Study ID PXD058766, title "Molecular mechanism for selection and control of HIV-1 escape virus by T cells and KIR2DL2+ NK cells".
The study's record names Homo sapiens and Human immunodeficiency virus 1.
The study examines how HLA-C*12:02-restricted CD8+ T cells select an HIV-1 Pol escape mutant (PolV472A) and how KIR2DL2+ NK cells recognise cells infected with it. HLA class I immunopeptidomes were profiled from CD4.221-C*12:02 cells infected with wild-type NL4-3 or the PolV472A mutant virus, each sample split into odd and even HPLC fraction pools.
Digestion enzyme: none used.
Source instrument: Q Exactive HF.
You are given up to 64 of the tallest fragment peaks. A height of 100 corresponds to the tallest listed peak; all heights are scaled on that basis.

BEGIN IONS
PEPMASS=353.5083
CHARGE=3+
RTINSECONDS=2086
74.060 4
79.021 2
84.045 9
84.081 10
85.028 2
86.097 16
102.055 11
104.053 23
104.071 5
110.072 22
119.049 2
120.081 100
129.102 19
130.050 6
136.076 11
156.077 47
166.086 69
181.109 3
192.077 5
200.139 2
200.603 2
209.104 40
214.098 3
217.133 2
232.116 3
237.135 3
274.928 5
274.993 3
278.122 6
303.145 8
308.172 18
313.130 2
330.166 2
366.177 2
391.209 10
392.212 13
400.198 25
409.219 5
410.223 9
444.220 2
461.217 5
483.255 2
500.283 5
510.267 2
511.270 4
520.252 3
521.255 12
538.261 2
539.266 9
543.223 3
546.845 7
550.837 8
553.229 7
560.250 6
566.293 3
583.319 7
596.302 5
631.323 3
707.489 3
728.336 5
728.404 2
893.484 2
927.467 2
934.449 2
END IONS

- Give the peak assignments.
  * 84.08 = immonium K-NH3
* 104.05 = immonium M
* 110.07 = immonium H
* 120.08 = immonium F
* 156.08 = y1
* 200.60 = y3++
* 303.15 = y2
* 330.17 = b6++
* 400.20 = y3
* 543.22 = b5-NH3
* 560.25 = b5
* 728.34 = y6
* 927.47 = y8

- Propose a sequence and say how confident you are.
  MAKDNVPFH, 0.99